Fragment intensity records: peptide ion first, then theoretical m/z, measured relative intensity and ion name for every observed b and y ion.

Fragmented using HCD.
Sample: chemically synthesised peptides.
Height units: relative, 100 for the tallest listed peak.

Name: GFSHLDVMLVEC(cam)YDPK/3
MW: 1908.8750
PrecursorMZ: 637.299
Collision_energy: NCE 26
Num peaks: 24
147.1128 5 y1
244.1656 75 y2
341.6469 1 y5^2
359.1925 7 y3
378.6874 1 b7^2
429.1881 1 b4
444.2076 7 b8^2
455.7024 7 y7^2
500.7497 15 b9^2
512.2444 3 y8^2
522.2559 11 y4
542.2722 4 b5
550.2839 3 b10^2
614.8052 1 b11^2
657.2991 10 b6
682.2865 37 y5
756.3675 42 b7
811.3291 100 y6
887.4080 87 b8
910.3975 60 y7
1000.4921 66 b9
1023.4816 21 y8
1099.5604 12 b10
1228.6030 4 b11

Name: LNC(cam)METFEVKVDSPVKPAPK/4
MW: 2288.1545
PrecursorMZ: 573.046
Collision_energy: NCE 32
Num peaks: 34
147.1128 21 y1
206.6314 2 y4^2
228.1343 55 b2
244.1656 56 y2
315.2027 4 y3
368.7394 20 y7^2
388.1649 19 b3
412.2554 100 y4
422.2590 6 y12^3
469.7689 5 y9^2
514.2960 6 y14^3
519.3031 13 y10^2
540.3504 19 y5
547.9785 15 y15^3
583.3506 29 y11^2
590.9927 19 y16^3
632.8848 28 y12^2
634.6729 12 y17^3
639.4188 8 y6
682.6727 15 b18^3
688.0164 32 y18^3
697.4061 27 y13^2
715.0236 7 b19^3
726.0308 4 y19^3
736.4716 27 y7
770.9403 36 y14^2
821.4642 60 y15^2
823.5036 33 y8
885.9855 62 y16^2
938.5306 31 y9
951.5057 36 y17^2
1037.5990 28 y10
1165.6940 12 y11
1264.7623 3 y12

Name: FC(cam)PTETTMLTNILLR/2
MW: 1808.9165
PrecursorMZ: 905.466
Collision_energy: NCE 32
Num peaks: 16
175.1190 13 y1
288.2030 8 y2
308.1064 42 b2
401.2871 9 y3
514.3712 4 y4
628.4141 9 y5
729.4617 30 y6
751.9160 32 y13^2
831.9313 5 y14^2
842.5458 34 y7
973.5863 31 y8
1074.6340 37 y9
1175.6816 48 y10
1304.7242 27 y11
1405.7720 19 y12
1502.8247 100 y13

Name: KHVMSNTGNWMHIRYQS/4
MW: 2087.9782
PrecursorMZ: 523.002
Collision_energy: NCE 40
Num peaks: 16
106.0499 99 y1
266.1612 28 b2
365.2296 40 b3
402.2116 31 y6^2
467.7318 8 y7^2
496.2701 14 b4
553.2729 66 y4
560.7715 8 y8^2
583.3021 10 b5
617.7929 13 y9^2
646.3036 13 y10^2
666.3569 55 y5
697.3450 12 b6
803.4158 100 y6
934.4564 36 y7
1120.5356 13 y8

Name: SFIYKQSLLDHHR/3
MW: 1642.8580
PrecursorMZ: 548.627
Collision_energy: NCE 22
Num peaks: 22
175.1190 17 y1
225.1220 20 y3^2
235.1077 42 b2
282.6355 3 y4^2
312.1779 9 y2
339.1775 4 y5^2
348.1918 13 b3
449.2368 11 y3
503.2649 9 y8^2
511.2551 5 b4
564.2637 19 y4
567.3123 25 y9^2
648.8440 86 y10^2
666.8510 6 b11^2
677.3478 15 y5
705.3860 100 y11^2
735.3804 17 b12^2
778.9202 5 y12^2
854.4407 7 b7
877.4639 3 y7
967.5247 7 b8
1195.6357 10 b10

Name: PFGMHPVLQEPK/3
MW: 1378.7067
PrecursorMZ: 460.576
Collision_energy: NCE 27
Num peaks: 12
147.1128 52 y1
244.1656 65 y2
285.6283 14 b5^2
383.6889 18 b7^2
405.7396 61 y7^2
474.2691 18 y8^2
504.2602 21 b9^2
568.3000 63 y10^2
570.2493 35 b5
614.3508 33 y5
641.8343 100 y11^2
810.4720 49 y7

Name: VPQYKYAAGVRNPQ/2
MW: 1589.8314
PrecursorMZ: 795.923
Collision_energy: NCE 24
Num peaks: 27
147.0764 8 y1
197.1284 8 b2
244.1292 39 y2
325.1870 12 b3
358.1721 4 y3
488.2504 17 b4
488.2540 17 y9^2
514.2732 16 y4
616.3453 21 b5
617.3406 7 b11^2
633.8331 9 y11^2
670.3631 24 y6
674.3621 11 b12^2
697.8624 28 y12^2
741.4002 21 y7
746.3888 100 y13^2
779.4086 16 b6
812.4373 29 y8
850.4457 12 b7
921.4828 9 b8
975.5007 48 y9
1077.5728 9 b10
1103.5956 21 y10
1233.6738 5 b11
1266.6589 18 y11
1347.7168 14 b12
1394.7175 7 y12

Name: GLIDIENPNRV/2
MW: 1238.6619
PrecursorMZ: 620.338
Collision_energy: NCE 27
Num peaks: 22
118.0863 1 y1
171.1128 24 b2
274.1874 3 y2
284.1969 15 b3
364.6879 1 y6^2
388.2303 3 y3
399.2238 39 b4
421.2299 3 y7^2
478.7434 1 y8^2
485.2831 60 y4
512.3079 11 b5
535.2855 9 y9^2
561.7988 2 b10^2
591.8275 1 y10^2
599.3260 53 y5
641.3505 5 b6
728.3686 85 y6
755.3934 3 b7
841.4526 37 y7
852.4462 1 b8
956.4796 100 y8
1069.5636 19 y9

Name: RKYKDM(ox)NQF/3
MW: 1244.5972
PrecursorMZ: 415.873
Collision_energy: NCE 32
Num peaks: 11
166.0863 100 y1
285.2033 14 b2
288.6844 7 b4^2
346.1979 14 b5^2
408.1878 13 y3
419.7156 37 b6^2
448.2667 11 b3
476.7371 43 b7^2
540.7664 16 b8^2
576.3616 16 b4
691.3886 13 b5

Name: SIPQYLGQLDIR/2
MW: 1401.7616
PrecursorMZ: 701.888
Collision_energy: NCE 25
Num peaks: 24
175.1190 1 y1
201.1234 2 b2
288.2030 7 y2
298.1761 1 b3
403.2299 1 y3
407.7427 1 y7^2
426.2347 1 b4
489.2744 1 y8^2
516.3140 1 y4
553.3036 1 y9^2
589.2980 1 b5
601.8300 100 y10^2
644.3726 1 y5
658.3721 1 y11^2
701.3940 8 y6
759.4036 1 b7
814.4781 4 y7
887.4622 1 b8
977.5414 8 y8
1000.5462 1 b9
1105.6000 1 y9
1115.5731 1 b10
1202.6528 5 y10
1228.6572 1 b11

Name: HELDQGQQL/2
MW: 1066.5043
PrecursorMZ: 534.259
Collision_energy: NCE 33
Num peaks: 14
132.1019 24 y1
248.1135 2 b4^2
260.1605 30 y2
267.1088 60 b2
312.1428 26 b5^2
340.6536 37 b6^2
380.1928 32 b3
404.6828 7 b7^2
468.7121 13 b8^2
495.2198 100 b4
623.2784 88 b5
680.2998 77 b6
808.3584 79 b7
936.4170 17 b8